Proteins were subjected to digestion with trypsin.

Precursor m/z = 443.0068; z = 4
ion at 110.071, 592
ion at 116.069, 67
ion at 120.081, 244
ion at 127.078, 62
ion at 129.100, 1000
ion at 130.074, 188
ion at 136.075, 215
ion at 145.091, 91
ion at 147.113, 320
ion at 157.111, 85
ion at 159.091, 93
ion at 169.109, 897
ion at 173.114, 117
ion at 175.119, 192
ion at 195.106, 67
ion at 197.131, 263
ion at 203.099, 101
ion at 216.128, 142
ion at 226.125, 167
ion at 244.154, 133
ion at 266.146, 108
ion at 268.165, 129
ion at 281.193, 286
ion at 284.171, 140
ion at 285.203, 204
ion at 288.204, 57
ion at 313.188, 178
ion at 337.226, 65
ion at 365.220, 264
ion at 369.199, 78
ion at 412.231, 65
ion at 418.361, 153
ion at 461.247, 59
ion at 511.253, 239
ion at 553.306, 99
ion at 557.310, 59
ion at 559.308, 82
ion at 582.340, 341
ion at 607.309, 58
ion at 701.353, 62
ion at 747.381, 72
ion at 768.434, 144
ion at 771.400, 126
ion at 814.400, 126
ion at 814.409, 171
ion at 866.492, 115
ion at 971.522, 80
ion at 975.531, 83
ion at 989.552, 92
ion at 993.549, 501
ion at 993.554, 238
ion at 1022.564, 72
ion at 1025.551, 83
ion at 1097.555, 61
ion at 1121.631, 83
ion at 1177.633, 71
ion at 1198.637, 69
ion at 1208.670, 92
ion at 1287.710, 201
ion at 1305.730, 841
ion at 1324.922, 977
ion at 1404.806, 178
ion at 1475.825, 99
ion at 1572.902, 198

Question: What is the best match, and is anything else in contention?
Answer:
1) VPPAVPSKPQSVGLQHK - very strong, 99%

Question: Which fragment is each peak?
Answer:
y1: 147.11
y2: 284.17
y3: 412.23
y5: 582.34
y7: 768.43
y9: 993.55
y10: 1121.63
y11: 1208.67
y12: 1305.73
y13: 1404.81
y14: 1475.83
y15: 1572.90
y16+++: 557.31
b2: 197.13
b4: 365.22
y9-H2O: 975.53
y12-H2O: 1287.71
a4: 337.23
int(PAV): 268.17
int(PSK): 313.19
immonium H: 110.07

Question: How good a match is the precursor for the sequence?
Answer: Calc. m/z 443.0072, error -0.8 ppm.

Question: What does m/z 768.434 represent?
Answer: m/z 768.434 corresponds to y7, i.e. the last 7 residues (SVGLQHK), charge 1+.

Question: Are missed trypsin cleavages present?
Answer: None.